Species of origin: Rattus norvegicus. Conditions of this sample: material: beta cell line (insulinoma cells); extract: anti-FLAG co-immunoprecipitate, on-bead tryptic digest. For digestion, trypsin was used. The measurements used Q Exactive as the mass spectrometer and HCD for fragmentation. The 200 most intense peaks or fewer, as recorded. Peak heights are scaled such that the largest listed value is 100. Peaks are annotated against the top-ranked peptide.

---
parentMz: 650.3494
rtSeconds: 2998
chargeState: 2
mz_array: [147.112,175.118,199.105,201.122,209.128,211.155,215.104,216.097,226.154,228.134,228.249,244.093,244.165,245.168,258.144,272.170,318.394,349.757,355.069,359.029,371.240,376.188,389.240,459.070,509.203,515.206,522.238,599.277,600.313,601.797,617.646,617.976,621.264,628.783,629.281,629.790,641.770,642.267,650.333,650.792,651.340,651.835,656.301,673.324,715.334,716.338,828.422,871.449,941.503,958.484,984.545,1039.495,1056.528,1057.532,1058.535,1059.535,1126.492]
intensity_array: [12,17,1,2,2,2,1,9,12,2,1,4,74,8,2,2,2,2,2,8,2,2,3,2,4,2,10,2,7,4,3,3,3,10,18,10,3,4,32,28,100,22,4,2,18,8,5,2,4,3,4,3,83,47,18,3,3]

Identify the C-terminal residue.
Lysine [K].

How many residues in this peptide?
11 residues long.

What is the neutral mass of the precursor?
The calculation (m/z − 1.00728) × 2 returns 1298.684 Da.

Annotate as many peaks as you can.
  147.112 y1
  244.165 y2
  600.313 b5
  715.334 b6
  828.422 b7
  941.503 b8
  1056.528 b9
  226.154 y2-H2O
  1039.495 b9-NH3
  216.097 int(QS)
  228.134 int(VQ)
  245.168 y2 M+1
  716.338 b6 M+1
  1057.532 b9 M+1
  1058.535 b9 M+2
  1059.535 b9 M+3

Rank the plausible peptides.
#1 RVQSEDLLDPK - 99%

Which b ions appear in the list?
b5, b6, b7, b8 and b9.

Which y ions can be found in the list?
y1 and y2.

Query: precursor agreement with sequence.
Calculated m/z: 650.3488; error: +0.9 ppm.